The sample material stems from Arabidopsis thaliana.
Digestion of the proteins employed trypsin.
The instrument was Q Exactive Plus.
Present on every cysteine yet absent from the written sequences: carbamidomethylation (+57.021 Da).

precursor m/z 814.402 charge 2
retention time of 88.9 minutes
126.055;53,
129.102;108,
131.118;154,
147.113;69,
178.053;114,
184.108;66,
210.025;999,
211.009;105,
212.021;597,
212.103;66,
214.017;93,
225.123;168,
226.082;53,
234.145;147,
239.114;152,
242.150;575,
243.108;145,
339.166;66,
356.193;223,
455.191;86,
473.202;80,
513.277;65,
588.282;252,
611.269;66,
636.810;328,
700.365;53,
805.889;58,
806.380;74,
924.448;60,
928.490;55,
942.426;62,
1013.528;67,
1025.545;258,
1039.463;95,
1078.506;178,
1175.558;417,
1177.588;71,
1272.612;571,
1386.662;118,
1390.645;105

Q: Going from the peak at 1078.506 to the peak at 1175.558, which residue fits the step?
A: The gap is 97.052, which matches proline (P), residue mass 97.053.

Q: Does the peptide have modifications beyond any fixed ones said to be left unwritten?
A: Nope.

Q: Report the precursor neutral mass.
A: 1626.789 Da, calculated as (m/z − 1.00728) × 2.

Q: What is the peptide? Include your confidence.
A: IQNPPPEQIFDDSK - 0.99

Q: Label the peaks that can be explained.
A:
- y1, 147.113
- y2, 234.145
- y5, 611.269
- y9, 1078.506
- y10, 1175.558
- y10^2, 588.282
- y11, 1272.612
- y11^2, 636.810
- y12, 1386.662
- b2, 242.150
- b3, 356.193
- y1-H2O, 129.102
- b2-NH3, 225.123
- b3-NH3, 339.166
- prec-NH3^2, 805.889
- int. NP-CO, 184.108
- int. NP, 212.103
- int. QN, 243.108

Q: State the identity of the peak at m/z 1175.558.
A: The ion observed at m/z 1175.558 is y10. It represents the last 10 residues (PPEQIFDDSK), charge 1+.

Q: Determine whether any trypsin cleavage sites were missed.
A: None.